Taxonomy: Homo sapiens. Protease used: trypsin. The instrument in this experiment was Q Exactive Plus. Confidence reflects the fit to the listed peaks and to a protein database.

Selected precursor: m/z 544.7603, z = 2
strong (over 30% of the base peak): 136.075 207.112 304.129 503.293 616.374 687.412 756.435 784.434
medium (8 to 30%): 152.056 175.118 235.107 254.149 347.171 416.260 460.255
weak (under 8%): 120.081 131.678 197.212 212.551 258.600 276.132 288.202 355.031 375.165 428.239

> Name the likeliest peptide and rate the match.
1. AYS(+79.97)ALSQIR: 99%

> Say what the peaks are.
y1: 175.118
y2: 288.202
y3: 416.260
y4: 503.293
y5: 616.374
y6: 687.412
b2: 235.107
y7-H3PO4: 756.435
y8-H3PO4++: 460.255
b3-H3PO4: 304.129
b4-H3PO4: 375.165
a2: 207.112
imm Y: 136.075

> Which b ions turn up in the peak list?
b2.

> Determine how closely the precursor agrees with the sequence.
Computed m/z 544.7604, giving -0.3 ppm error.

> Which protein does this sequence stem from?
Ragulator complex protein LAMTOR1 (LAMTOR1, Q6IAA8), residues 139 to 147.

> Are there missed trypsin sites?
Count: 0.